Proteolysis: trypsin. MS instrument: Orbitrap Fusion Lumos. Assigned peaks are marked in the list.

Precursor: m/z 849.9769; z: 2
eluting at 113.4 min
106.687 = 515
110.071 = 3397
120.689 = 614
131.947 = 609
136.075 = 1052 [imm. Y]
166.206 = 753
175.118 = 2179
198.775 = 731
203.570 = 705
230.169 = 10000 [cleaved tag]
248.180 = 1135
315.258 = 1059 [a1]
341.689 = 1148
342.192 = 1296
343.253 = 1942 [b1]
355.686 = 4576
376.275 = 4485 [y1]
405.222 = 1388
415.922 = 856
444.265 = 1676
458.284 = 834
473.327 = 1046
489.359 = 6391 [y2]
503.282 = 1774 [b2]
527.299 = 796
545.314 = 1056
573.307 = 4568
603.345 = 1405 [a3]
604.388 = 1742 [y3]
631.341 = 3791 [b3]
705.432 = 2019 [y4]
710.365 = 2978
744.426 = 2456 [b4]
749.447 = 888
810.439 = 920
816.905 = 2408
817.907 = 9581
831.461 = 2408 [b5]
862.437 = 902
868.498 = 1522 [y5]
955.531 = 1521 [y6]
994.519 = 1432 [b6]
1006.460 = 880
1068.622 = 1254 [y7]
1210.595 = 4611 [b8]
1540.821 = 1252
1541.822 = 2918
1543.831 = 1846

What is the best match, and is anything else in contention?
[TMT6plex]-LC[Carbamidomethyl]QLSYTDIK[TMT6plex]
Probability: 0.99
Also possible: none found

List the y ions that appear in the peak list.
y1, y2, y3, y4, y5, y6 and y7.